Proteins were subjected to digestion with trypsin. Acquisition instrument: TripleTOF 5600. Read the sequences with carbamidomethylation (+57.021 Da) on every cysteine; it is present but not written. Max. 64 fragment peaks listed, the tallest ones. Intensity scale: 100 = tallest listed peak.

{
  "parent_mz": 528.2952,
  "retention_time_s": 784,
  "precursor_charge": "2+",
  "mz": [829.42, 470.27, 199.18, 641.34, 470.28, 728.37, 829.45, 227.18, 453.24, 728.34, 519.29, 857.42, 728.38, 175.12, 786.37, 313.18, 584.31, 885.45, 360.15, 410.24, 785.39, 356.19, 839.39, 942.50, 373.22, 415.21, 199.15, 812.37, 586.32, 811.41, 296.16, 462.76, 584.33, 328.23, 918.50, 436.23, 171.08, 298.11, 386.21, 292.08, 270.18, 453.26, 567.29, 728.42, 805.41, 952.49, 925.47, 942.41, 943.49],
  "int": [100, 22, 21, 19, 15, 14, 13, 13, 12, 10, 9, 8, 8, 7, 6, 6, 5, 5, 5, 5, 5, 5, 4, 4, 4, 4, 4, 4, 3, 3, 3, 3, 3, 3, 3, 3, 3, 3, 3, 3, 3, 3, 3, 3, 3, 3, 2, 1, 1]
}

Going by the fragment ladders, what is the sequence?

The precursor's neutral mass is 1054.576 Da, given m/z 528.2952 and charge 2+.

y series, read from the C-terminus, starting from water plus a proton (19.018):
y1 175.12: +156.10 = R
y3 373.22: +198.10 = a gap that may be P + T (this step gives no order)
y4 470.27: +97.05 = P
y5 584.31: +114.04 = N
y6 641.34: +57.03 = G
y7 728.37: +87.03 = S
y8 829.42: +101.05 = T
y9 942.50: +113.08 = L/I
Gap from the last y ion to MH+: 113.08 = L/I

b fragments, read from the N-terminus, starting with one proton (1.007):
b2 227.18: +226.17 = a gap consistent with L/I + L/I
b3 328.23: +101.05 = T
b(n) 586.32: +258.09 = a gap consistent with E + E

From these steps alone: LLTSGNP[198.10 Da]R. Any L could be I.

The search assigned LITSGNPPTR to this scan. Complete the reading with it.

- PT: calculated 198.100, observed 198.10
Its calculated mass is 1054.577 Da, and the precursor gives 1054.576.

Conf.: 99%
What each peak is: 175.12 [y1] | 199.18 [a2] | 227.18 [b2] | 296.16 [internal-PPT] | 328.23 [b3] | 356.19 [y3-NH3] | 360.15 [internal-TSGN] | 373.22 [y3] | 415.21 [y8²⁺] | 453.24 [y4-NH3] | 470.27 [y4] | 519.29 [precursor-H2O²⁺] | 567.29 [y5-NH3] | 584.31 [y5] | 586.32 [b6] | 641.34 [y6] | 728.37 [y7] | 811.41 [y8-H2O] | 812.37 [y8-NH3] | 829.42 [y8] | 925.47 [y9-NH3] | 942.50 [y9]